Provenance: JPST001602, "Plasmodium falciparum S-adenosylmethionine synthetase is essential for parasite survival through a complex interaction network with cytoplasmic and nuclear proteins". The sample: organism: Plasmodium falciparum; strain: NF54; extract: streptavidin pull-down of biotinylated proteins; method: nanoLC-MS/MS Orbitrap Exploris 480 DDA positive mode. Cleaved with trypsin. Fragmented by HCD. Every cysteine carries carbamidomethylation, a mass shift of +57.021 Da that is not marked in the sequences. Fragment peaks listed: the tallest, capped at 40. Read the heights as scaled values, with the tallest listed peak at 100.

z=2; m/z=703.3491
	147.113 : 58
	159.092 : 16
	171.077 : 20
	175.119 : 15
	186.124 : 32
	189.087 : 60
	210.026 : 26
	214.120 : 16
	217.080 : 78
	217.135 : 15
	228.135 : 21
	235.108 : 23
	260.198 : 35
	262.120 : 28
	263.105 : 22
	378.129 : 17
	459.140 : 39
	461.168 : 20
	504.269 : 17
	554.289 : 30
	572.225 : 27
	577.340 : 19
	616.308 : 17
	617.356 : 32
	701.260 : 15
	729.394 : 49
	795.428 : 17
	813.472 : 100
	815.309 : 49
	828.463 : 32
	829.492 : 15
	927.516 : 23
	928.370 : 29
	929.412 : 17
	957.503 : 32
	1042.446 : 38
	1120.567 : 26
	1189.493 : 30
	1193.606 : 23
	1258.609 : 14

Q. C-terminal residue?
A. Lysine (K).

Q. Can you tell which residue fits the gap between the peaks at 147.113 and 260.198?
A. Observed difference: 113.085. Matching residue: leucine or isoleucine (L/I). Residue mass: 113.084.

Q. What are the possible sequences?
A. FDDTNPVLEDIK 99%

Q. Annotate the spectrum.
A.
813.472: y7
147.113: y1
260.198: y2
617.356: y5
235.108: a2
927.516: y8
263.105: b2
461.168: b4-H2O
378.129: b3
504.269: y4
1258.609: y11

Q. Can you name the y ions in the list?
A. y1, y2, y4, y5, y7, y8 and y11.

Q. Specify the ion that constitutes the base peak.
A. The annotation at m/z 813.472 is y7, which stands for the last 7 residues (PVLEDIK), charge 1+.